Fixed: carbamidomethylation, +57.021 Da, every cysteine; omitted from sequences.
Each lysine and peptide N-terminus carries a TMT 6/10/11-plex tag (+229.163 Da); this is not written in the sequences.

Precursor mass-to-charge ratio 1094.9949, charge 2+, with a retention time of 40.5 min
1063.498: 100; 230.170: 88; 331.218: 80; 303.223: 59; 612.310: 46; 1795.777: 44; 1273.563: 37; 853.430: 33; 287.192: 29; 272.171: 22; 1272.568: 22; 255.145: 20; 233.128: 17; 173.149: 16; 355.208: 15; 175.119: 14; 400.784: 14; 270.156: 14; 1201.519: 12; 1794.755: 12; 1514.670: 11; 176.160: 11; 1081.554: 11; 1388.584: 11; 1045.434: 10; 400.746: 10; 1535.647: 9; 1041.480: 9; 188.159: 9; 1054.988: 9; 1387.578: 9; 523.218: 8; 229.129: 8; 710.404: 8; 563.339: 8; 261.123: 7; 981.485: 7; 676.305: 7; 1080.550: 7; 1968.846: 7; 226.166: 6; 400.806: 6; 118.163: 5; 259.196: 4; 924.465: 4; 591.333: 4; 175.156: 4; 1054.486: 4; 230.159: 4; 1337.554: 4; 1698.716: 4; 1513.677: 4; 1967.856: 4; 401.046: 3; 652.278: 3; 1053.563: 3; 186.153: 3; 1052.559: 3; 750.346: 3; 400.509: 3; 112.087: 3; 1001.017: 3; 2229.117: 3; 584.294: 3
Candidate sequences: {"TPYFDAGVSCADQEM(+15.99)PR": 0.99}
Modified residues: oxidation on M15
Chemical formula: C90[13C]4H142N23[15N]O32S2
Monoisotopic mass: 2187.9768 Da
Matched intensity: 50%
Backbone bonds with an ion: 9 of 16
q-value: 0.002
Explained peaks:
1063.498: 100 [?]; 230.170: 88 [tag ion]; 331.218: 80 [b1]; 303.223: 59 [a1]; 612.310: 46 [y5-CH4SO]; 1795.777: 44 [?]; 1273.563: 37 [?]; 853.430: 33 [b5]; 287.192: 29 [?]; 272.171: 22 [y2]; 1272.568: 22 [y12-CH4SO]; 255.145: 20 [y2-NH3]; 233.128: 17 [?]; 173.149: 16 [?]; 355.208: 15 [y3-CH4SO]; 175.119: 14 [y1]; 400.784: 14 [?]; 270.156: 14 [?]; 1201.519: 12 [y11-CH4SO]; 1794.755: 12 [?]; 1514.670: 11 [?]; 176.160: 11 [?]; 1081.554: 11 [?]; 1388.584: 11 [?]; 1045.434: 10 [y9-CH4SO]; 400.746: 10 [?]; 1535.647: 9 [?]; 1041.480: 9 [?]; 188.159: 9 [?]; 1054.988: 9 [?]; 1387.578: 9 [?]; 523.218: 8 [internal PYFD]; 229.129: 8 [?]; 710.404: 8 [?]; 563.339: 8 [a3]; 261.123: 7 [?]; 981.485: 7 [b7]; 676.305: 7 [y5]; 1080.550: 7 [b8]; 1968.846: 7 [?]; 226.166: 6 [?]; 400.806: 6 [?]; 118.163: 5 [?]; 259.196: 4 [?]; 924.465: 4 [b6]; 591.333: 4 [b3]; 175.156: 4 [?]; 1054.486: 4 [?]; 230.159: 4 [?]; 1337.554: 4 [?]; 1698.716: 4 [?]; 1513.677: 4 [b12]; 1967.856: 4 [?]; 401.046: 3 [?]; 652.278: 3 [?]; 1053.563: 3 [a8 M+1]; 186.153: 3 [?]; 1052.559: 3 [a8]; 750.346: 3 [?]; 400.509: 3 [?]; 112.087: 3 [Imm-R-NH3]; 1001.017: 3 [?]; 2229.117: 3 [?]; 584.294: 3 [?]

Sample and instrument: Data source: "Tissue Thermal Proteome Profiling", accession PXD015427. Sampled organism(s): Rattus norvegicus. Proteins were cut into peptides with trypsin. Run on Q Exactive, fragmented with HCD.